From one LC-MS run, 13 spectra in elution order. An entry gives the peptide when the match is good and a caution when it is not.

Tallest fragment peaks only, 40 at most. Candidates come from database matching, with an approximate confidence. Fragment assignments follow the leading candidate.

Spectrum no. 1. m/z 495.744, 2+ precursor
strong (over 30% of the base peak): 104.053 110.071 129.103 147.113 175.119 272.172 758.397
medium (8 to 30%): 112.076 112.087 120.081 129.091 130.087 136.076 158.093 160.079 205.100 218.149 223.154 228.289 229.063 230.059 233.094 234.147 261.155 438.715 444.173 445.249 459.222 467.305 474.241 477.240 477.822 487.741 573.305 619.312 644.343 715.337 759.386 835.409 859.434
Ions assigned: 104.053 -> Imm-M, 112.087 -> Imm-R-NH3, 158.093 -> y(1)-NH3, 175.119 -> y(1), 205.100 -> a(2), 233.094 -> b(2), 445.249 -> y(4), 573.305 -> y(5), 644.343 -> y(6), 758.397 -> y(7), 859.434 -> y(8)
Call: MTNAQQAAR
Certainty: probable, 95%
Chemical formula: C38H67N15O14S
Bonds covered: 6 of 8

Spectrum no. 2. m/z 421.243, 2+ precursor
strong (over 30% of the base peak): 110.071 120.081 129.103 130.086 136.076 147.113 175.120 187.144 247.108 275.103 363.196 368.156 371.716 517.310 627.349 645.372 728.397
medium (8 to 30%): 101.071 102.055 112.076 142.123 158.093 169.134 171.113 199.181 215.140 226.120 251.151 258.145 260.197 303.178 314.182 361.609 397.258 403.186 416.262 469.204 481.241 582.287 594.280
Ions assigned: 102.055 -> Imm-E, 110.071 -> Imm-H, 129.103 -> y(1)-H2O, 130.086 -> y(1)-NH3, 147.113 -> y(1), 187.144 -> a(2), 215.140 -> b(2), 260.197 -> y(2), 314.182 -> y(5)++, 368.156 -> int(TEH), 397.258 -> y(3), 469.204 -> int(TTEH), 481.241 -> int(TEHI), 582.287 -> b(5), 627.349 -> y(5), 728.397 -> y(6)
Call: LTTEHIK
Certainty: favoured, 80%
Alternative assignments: something else (outside chance, 20%)

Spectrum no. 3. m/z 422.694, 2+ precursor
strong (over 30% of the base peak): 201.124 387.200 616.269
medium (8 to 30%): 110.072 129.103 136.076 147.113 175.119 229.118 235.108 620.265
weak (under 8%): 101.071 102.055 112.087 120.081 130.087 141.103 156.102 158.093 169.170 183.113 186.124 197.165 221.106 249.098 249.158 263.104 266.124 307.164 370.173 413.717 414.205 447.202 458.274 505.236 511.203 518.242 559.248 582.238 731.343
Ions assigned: 112.087 -> Imm-R-NH3, 158.093 -> y(1)-NH3, 175.119 -> y(1), 201.124 -> a(2), 229.118 -> b(2), 370.173 -> y(3)-NH3, 387.200 -> y(3), 559.248 -> y(5), 616.269 -> y(6)
Call: DLGGDPDR
Certainty: favoured, 65%
Alternative assignments: something else (outside chance, 35%)

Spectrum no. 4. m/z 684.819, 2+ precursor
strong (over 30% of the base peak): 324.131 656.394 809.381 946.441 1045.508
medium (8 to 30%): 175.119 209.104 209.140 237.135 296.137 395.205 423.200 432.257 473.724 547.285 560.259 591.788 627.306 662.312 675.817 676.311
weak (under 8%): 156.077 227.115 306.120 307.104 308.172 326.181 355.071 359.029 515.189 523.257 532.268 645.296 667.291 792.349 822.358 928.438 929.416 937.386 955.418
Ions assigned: no assignments
Call: none found

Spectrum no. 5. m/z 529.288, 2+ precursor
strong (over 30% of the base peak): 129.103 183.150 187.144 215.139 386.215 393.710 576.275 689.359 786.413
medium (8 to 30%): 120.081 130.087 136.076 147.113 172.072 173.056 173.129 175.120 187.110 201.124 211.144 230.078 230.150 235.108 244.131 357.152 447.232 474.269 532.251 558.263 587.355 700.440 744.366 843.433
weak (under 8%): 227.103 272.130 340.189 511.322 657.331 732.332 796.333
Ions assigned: 175.120 -> y(1), 187.144 -> a(2), 215.139 -> b(2), 244.131 -> int(SVG), 386.215 -> y(3), 558.263 -> y(5), 657.331 -> y(6), 744.366 -> y(7), 843.433 -> y(8)
Call: TIVSVGDPNR
Certainty: probable, 95%
Chemical formula: C44H76N14O16
Bonds covered: 6 of 9

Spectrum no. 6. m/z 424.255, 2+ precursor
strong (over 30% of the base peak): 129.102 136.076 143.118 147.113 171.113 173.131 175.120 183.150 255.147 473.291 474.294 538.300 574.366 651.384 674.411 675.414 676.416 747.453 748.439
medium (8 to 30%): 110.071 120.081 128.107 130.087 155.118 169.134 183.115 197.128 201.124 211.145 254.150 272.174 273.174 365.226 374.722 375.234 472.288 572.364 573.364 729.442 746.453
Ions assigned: 136.076 -> Imm-Y, 169.134 -> a(2), 175.120 -> y(1), 197.128 -> b(2), 374.722 -> y(6)++, 375.234 -> y(3), 538.300 -> y(4), 651.384 -> y(5), 748.439 -> y(6)
Call: VPLYVTR
Certainty: probable, 90%
Chemical formula: C40H66N10O10
Bonds covered: 5 of 6

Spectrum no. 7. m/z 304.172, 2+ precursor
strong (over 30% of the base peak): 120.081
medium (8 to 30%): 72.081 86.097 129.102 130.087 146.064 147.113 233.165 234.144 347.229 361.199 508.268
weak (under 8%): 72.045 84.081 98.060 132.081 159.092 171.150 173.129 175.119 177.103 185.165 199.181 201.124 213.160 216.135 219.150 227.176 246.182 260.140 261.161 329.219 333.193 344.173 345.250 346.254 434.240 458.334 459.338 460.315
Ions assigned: no assignments
Call: no confident match

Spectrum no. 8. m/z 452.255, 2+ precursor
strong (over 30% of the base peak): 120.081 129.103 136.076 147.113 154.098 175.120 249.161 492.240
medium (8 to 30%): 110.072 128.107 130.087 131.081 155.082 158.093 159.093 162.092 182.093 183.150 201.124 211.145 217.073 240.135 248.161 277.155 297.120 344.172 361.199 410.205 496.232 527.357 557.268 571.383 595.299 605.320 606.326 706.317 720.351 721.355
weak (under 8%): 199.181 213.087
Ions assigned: no assignments
Call: no reliable match

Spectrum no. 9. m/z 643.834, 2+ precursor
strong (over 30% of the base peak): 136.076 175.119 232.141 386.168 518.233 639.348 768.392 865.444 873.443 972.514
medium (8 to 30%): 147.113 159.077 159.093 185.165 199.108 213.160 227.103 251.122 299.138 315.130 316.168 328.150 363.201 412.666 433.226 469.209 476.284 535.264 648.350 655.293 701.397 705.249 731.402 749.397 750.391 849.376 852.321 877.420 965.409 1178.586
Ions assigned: no assignments
Call: unknown

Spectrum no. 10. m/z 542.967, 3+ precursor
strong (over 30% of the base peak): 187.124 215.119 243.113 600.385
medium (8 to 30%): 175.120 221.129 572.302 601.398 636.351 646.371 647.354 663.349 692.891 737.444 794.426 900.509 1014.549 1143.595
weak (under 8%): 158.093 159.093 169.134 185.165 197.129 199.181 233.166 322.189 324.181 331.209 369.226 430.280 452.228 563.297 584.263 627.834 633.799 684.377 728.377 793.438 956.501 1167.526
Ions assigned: 158.093 -> y(1)-NH3, 175.120 -> y(1), 243.113 -> b(3), 627.834 -> y(11)-NH3++, 636.351 -> y(11)++, 646.371 -> y(5), 684.377 -> y(12)-NH3++, 692.891 -> y(12)++
Call: NGAIVAIDLNRDSLR
Certainty: uncertain, 50%
Alternative assignments: something else (uncertain, 50%)

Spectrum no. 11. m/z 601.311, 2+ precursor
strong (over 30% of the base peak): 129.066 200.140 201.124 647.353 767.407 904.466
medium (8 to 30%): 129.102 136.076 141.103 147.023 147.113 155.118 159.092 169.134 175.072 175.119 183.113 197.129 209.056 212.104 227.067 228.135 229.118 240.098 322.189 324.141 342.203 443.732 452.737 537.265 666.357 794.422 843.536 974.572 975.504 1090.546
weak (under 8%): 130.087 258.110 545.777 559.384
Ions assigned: no assignments
Call: not identified

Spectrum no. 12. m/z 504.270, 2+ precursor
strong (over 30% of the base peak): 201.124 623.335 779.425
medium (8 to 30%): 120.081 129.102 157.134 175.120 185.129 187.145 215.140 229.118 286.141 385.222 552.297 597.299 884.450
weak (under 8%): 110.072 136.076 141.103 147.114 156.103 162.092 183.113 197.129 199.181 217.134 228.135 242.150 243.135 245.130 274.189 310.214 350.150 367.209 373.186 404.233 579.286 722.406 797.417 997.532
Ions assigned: 120.081 -> Imm-F, 175.120 -> y(1), 201.124 -> a(2), 228.135 -> int(GVA), 229.118 -> b(2), 274.189 -> y(2), 286.141 -> b(3), 404.233 -> y(3)-NH3, 552.297 -> y(4), 623.335 -> y(5), 722.406 -> y(6), 779.425 -> y(7)
Call: DIGVAMFVR
Certainty: probable, 95%
Chemical formula: C45H74N12O12S
Bonds covered: 6 of 8

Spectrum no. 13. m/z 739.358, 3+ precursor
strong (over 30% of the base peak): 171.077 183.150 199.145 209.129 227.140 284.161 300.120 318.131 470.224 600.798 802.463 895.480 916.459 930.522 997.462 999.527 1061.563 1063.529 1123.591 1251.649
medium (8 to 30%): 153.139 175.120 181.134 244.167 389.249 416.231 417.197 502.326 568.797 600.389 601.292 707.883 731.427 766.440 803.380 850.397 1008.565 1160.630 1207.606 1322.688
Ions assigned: 227.140 -> y(2)-NH3, 244.167 -> y(2), 850.397 -> y(8), 997.462 -> y(9), 1207.606 -> y(11)
Call: QAEFGLYAEPIFSEEGGFPK
Certainty: uncertain, 60%
Alternative assignments: something else (uncertain, 40%)

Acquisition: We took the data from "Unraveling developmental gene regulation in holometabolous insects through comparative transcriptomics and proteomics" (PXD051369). The sample under study is from Bombyx mori. Conditions of this sample: material: whole animal; time: pupa, day 3 post-pupation; stage: pupa. Digestion of the proteins employed trypsin. Data were collected with HCD fragmentation on Orbitrap Exploris 480.